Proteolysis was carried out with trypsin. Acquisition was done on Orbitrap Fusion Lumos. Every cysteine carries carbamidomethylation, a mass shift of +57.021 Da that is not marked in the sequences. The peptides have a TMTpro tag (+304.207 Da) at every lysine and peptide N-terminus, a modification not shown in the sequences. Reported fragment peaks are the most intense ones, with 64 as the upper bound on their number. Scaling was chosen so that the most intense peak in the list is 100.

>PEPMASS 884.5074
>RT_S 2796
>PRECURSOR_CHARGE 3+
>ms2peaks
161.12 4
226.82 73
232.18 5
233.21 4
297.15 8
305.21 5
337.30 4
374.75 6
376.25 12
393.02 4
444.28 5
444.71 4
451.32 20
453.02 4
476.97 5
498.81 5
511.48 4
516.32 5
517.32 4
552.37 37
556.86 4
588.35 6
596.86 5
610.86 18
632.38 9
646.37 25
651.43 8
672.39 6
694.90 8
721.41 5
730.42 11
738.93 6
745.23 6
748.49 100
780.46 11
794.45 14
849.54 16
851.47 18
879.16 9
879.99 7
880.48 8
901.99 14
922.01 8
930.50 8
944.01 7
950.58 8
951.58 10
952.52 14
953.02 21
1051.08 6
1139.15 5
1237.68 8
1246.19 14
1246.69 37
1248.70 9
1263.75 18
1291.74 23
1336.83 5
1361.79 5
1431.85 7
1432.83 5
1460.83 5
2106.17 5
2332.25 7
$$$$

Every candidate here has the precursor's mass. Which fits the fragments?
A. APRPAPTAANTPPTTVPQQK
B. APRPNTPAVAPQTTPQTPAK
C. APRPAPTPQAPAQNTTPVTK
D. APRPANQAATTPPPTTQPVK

Selected: C, APRPAPTPQAPAQNTTPVTK.

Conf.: 0.99
Fragment matches:
451.32,y1
552.37,y2
651.43,y3
748.49,y4
374.75,y4++
849.54,y5
950.58,y6
376.25,b1
610.86,b9++
1291.74,b10
646.37,b10++
694.90,b11++
730.42,b12++
794.45,b13++
851.47,b14++
901.99,b15++
952.52,b16++
1246.69,y9-NH3
721.41,b12-H2O++
1263.75,a10
297.15,int(PQA)
305.21,cleaved tag
953.02,b16++ isotope